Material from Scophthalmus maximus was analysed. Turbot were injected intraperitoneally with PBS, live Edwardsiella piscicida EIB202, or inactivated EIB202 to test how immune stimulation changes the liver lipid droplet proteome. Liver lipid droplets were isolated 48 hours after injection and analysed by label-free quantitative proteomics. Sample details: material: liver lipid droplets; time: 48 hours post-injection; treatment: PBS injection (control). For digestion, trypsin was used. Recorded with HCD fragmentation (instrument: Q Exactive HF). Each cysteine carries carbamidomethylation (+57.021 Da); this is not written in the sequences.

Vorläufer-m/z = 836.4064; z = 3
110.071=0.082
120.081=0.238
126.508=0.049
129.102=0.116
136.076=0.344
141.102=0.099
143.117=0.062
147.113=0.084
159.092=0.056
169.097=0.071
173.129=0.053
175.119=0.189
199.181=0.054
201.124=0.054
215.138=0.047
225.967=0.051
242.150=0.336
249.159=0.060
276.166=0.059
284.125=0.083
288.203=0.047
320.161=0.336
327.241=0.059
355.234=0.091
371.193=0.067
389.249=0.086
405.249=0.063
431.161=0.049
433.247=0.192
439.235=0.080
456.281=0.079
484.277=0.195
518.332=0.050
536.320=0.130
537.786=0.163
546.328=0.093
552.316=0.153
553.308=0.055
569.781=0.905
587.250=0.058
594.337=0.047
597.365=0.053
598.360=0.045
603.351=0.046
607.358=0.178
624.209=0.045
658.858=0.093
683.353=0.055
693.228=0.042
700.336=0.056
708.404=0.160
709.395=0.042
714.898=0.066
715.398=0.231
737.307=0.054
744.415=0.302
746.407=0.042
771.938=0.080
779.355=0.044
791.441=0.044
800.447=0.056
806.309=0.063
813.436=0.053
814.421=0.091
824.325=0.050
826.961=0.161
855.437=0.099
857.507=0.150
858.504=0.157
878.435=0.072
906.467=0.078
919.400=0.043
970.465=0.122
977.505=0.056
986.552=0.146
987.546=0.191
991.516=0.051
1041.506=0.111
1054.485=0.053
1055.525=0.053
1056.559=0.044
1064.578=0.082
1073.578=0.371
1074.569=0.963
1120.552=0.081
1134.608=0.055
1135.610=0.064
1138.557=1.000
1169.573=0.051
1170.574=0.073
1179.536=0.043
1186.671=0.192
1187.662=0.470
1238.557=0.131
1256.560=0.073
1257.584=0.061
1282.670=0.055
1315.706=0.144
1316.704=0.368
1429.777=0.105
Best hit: GVYIIGSCGFDSIPADM[+15.9949]GVLYTR
Match confidence: 0.99
PTMs: oxidation on M17
Formula: C111H171N27O35S2
Precursor mass error: +4.0 ppm
Intensity explained: 39%
Cleavages seen: 14 of 22
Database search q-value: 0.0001
Precursor neutral mass: 2506.197 Da
Residues the ladder does not order: G1-Y3, S7-S12, G18-V19
Peak assignments:
- 1138.557: y10
- 569.781: y10^2
- 136.076: imm Y
- 320.161: b3
- 120.081: imm F
- 433.247: b4
- 175.119: y1
- 537.786: y10-64^2
- 708.404: y6
- 552.316: y4
- 1238.557: b12-18
- 970.465: y8
- 129.102: a2
- 1041.506: y9
- 855.437: y7
- 546.328: b5
- 284.125: internal PAD
- 1120.552: y10-18
- 439.235: y3
- 906.467: y8-64
- 1256.560: b12
- 405.249: a4
- 276.166: y2
- 587.250: internal PADM[+15.9949]GV
- 977.505: y9-64
- 518.332: a5
- 431.161: internal PADM[+15.9949]
- 603.351: b6
- 791.441: y7-64